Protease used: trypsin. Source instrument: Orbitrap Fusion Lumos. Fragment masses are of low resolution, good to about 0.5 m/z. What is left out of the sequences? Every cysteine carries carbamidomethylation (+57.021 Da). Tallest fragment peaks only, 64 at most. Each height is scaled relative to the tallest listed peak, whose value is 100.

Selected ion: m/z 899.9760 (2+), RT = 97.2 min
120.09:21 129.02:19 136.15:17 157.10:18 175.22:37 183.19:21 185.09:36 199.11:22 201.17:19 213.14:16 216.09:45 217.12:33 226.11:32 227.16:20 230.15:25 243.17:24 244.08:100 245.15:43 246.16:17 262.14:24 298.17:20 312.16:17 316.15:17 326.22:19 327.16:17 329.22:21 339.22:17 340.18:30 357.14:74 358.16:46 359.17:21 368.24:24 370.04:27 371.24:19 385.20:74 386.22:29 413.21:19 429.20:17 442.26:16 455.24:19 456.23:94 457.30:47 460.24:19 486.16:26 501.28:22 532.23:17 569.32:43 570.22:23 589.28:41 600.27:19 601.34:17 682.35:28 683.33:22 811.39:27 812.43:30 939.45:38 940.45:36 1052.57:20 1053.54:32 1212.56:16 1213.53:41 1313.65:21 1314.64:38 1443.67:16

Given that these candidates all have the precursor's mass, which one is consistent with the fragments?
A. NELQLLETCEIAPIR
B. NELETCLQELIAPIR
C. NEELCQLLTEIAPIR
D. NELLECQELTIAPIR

Best fit: B
Tally of matched b and y ions: 8 for A, 13 for B, 7 for C and 6 for D.

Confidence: high
Peak annotations: {"y1-H2O": 157.10, "y1": 175.22, "a2": 216.09, "b2-H2O": 226.11, "b2": 244.08, "a3": 329.22, "b3-H2O": 339.22, "b3-NH3": 340.18, "b3": 357.14, "y3-NH3": 368.24, "y3": 385.20, "y4": 456.23, "b4": 486.16, "y5": 569.32, "y6": 682.35, "y7": 811.39, "y8": 939.45, "y9": 1052.57, "y10 or b10-H2O": 1212.56, "b10-NH3": 1213.53, "y11": 1313.65}